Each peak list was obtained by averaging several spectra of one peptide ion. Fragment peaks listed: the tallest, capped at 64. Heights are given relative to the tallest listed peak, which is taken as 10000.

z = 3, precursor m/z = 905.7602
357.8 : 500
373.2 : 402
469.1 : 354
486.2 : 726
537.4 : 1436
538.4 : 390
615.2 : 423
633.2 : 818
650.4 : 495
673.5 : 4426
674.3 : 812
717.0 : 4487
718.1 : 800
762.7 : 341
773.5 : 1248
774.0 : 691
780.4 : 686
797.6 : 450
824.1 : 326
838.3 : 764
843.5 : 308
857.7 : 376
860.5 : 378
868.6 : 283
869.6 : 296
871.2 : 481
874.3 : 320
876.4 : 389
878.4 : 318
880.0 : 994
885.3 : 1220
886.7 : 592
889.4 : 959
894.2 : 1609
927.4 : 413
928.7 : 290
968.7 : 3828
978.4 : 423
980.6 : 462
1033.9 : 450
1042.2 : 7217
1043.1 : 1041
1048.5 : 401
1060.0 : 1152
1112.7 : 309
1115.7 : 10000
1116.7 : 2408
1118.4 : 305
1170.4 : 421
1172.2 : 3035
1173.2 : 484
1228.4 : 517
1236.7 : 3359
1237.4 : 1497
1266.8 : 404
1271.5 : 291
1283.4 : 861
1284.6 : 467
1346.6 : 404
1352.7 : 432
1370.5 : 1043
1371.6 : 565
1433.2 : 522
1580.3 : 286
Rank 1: DQELFFFNEISPGSC[Carbamidomethyl]FFLPHGAR
Posterior probability: 0.99
Modifications: carbamidomethylation on C15
Elemental formula: C126H175N31O35S
Calculated monoisotopic mass: 2714.2588 Da
Explained intensity: 64%
Backbone bonds with an ion: 11 of 22
Species: Schizosaccharomyces pombe
Order not shown by the fragments: D1-Q2, F7-E9, P12-G13, S14-F17, P19-R23
Ions assigned: 1115.7 y19++, 1042.2 y18++, 717.0 y13++, 673.5 y12++, 968.7 y17++, 1236.7 y21++, 1172.2 y20++, 537.4 y5, 773.5 y14++, 1370.5 b11, 1283.4 b10, 633.2 b5, 486.2 b4, 1371.6 b11 iso1, 650.4 y6, 1284.6 b10 iso1, 615.2 b5-H2O, 1170.4 b9, 373.2 b3, 538.4 y5 iso1, 469.1 b4-NH3, 762.7 b13++

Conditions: Taxon: Schizosaccharomyces pombe. How were the ions fragmented? By CID. Expect fragment mass errors of up to 0.5 m/z.